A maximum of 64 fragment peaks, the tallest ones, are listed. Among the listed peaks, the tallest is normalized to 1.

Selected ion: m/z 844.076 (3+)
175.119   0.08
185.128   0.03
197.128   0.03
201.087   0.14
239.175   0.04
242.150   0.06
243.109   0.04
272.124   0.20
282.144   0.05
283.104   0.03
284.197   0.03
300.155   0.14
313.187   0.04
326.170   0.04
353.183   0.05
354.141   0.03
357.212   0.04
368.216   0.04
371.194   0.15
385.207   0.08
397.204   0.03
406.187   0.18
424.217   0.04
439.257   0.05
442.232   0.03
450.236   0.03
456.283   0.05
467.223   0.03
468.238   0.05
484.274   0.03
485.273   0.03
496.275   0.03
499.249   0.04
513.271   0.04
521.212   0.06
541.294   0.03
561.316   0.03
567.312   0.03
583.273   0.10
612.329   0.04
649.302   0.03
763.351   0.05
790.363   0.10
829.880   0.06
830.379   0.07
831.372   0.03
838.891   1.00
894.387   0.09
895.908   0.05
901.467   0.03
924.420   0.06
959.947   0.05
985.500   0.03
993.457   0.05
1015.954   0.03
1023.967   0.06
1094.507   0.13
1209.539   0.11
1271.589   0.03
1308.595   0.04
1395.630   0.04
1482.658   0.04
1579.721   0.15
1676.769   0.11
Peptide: VAEALGAAGNPPSSVDTVMNKDAC(+57.02)R 0.99
Mods: carbamidomethylation on C24; Molecular formula: C103H172N32O38S2; Calculated monoisotopic mass: 2529.1952 Da; Intensity explained: 82%; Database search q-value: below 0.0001
Fragment matches:
| m/z | ion |
|---|---|
| 175.119 | y1 |
| 406.187 | y3 |
| 521.212 | y4 |
| 649.302 | y5 |
| 763.351 | y6 |
| 894.387 | y7 |
| 993.457 | y8 |
| 1094.507 | y9 |
| 1209.539 | y10 |
| 1308.595 | y11 |
| 1395.630 | y12 |
| 1482.658 | y13 |
| 1579.721 | y14 |
| 790.363 | y14^2+ |
| 1676.769 | y15 |
| 838.891 | y15^2+ |
| 895.908 | y16^2+ |
| 924.420 | y17^2+ |
| 959.947 | y18^2+ |
| 1023.967 | y20^2+ |
| 300.155 | b3 |
| 371.194 | b4 |
| 484.274 | b5 |
| 541.294 | b6 |
| 612.329 | b7 |
| 829.880 | y15-18^2+ |
| 830.379 | y15-17^2+ |
| 282.144 | b3-18 |
| 353.183 | b4-18 |
| 456.283 | a5 |
| 185.128 | int(AL) |
| 201.087 | int(AE) |
| 242.150 | int(ALG) |
| 243.109 | int(AGN) |
| 272.124 | int(AEA) |
| 313.187 | int(ALGA) |
| 385.207 | int(AEAL) |
| 583.273 | int(PPSSVD) |

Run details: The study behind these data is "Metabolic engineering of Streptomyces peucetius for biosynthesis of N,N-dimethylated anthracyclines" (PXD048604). organism=Streptomyces peucetius subsp. caesius. Proteins were proteolysed with trypsin. The peptide ions were fragmented by HCD; the mass spectrometer was Q Exactive HF.